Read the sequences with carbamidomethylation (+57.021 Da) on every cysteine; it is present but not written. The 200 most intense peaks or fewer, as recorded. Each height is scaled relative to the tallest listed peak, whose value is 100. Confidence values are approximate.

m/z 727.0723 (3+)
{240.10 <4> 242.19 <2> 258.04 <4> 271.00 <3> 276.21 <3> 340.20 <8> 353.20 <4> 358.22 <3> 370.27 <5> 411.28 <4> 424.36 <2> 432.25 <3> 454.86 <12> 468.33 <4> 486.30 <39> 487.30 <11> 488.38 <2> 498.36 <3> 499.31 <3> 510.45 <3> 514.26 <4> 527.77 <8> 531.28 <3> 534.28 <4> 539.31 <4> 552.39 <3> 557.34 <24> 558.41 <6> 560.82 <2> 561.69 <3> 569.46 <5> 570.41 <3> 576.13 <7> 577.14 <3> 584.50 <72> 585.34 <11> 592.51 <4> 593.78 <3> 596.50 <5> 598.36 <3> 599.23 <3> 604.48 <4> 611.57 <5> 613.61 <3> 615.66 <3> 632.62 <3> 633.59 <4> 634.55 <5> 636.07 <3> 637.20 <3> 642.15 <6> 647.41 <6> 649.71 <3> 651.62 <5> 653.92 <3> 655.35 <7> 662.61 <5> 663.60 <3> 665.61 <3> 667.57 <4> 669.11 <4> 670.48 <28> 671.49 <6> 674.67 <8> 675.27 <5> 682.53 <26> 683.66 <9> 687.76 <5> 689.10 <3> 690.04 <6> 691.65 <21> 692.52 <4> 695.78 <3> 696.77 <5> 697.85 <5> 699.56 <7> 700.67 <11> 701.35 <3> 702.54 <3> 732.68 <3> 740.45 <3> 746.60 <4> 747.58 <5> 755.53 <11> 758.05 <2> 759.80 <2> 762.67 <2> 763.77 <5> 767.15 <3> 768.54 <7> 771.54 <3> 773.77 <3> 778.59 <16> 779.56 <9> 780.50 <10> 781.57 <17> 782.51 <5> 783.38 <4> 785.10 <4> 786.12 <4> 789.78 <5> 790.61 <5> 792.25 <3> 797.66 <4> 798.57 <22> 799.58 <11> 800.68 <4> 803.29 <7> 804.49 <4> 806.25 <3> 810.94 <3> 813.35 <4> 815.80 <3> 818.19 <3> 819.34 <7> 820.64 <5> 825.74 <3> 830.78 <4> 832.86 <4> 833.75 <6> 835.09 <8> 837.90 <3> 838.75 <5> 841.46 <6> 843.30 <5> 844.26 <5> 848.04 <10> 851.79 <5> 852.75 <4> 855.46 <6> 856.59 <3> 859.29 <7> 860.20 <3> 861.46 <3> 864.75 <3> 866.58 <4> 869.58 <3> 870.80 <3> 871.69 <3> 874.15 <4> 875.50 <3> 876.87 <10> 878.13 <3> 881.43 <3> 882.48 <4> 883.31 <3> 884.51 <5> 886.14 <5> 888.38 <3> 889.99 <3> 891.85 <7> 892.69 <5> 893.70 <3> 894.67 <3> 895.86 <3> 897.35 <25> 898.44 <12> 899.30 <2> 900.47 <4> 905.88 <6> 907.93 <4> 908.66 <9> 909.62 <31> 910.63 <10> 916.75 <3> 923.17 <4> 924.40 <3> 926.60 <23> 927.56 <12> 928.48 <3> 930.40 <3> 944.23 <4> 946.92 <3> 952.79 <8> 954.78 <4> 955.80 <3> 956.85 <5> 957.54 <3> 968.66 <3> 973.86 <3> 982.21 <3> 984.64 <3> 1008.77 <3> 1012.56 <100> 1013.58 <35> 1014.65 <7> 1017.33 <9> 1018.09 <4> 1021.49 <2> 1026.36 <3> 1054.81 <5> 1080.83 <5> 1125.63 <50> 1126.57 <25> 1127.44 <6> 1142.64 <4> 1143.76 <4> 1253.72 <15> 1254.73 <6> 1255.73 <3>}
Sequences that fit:
- (+27.99)-ELVERLEDLKQQLAPLEK	good, 85%
Modified residues: formylation on the N-terminus; Formula: C96H163N25O32; Calculated mass: 2178.1896 Da; Error: +2.5 ppm; Cleavages seen: 12 of 17; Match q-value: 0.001; Measured neutral mass: 2178.195 Da; Order taken from the database: E1-V3, E4-R5, E7-D8, P15-L16
Interpreted peaks: y2 at 276.21; b3 at 370.27; y4 at 486.30; y4 13C at 487.30; y9++ at 527.77; y5 at 557.34; y5 13C at 558.41; y10++ at 584.50; b5 at 655.35; y6 at 670.48; y6 13C at 671.49; b11-H2O++ at 682.53; b11++ at 691.65; b12++ at 755.53; b6 at 768.54; y7-H2O at 780.50; y7-NH3 at 781.57; y7-NH3 13C at 782.51; y7 at 798.57; y7 13C at 799.58; y8-H2O at 908.66; y8-NH3 at 909.62; y8-NH3 13C at 910.63; y8 at 926.60; y8 13C at 927.56; b16++ at 952.79; b8 at 1012.56; b8 13C at 1013.58; b17++ at 1017.33; b9 at 1125.63; b9 13C at 1126.57; b10 at 1253.72; b10 13C at 1254.73

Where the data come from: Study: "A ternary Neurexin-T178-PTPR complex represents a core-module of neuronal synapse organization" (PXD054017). The study's record names Mus musculus and Rattus norvegicus. Proteins were proteolysed with trypsin. Fragmentation = CID. Fragment m/z values are accurate only to about 0.5.